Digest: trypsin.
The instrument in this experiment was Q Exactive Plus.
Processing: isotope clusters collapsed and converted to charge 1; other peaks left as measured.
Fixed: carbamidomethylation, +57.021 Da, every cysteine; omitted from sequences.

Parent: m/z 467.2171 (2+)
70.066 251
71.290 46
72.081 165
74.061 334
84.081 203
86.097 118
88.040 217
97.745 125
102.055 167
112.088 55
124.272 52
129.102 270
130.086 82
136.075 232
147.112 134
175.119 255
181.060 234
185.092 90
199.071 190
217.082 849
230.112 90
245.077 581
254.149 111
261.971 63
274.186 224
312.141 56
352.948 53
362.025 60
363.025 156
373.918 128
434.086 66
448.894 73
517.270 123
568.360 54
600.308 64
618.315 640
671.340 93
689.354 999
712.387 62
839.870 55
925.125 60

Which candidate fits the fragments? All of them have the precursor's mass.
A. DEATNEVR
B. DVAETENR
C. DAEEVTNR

A, which is DEATNEVR.

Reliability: 99%
Ions assigned:
- immonium V, 72.081
- immonium T, 74.061
- a1, 88.040
- immonium E, 102.055
- immonium R-NH3, 112.088
- y1, 175.119
- a2, 217.082
- b2, 245.077
- y2, 274.186
- y4, 517.270
- y5-H2O, 600.308
- y5, 618.315
- y6-H2O, 671.340
- y6, 689.354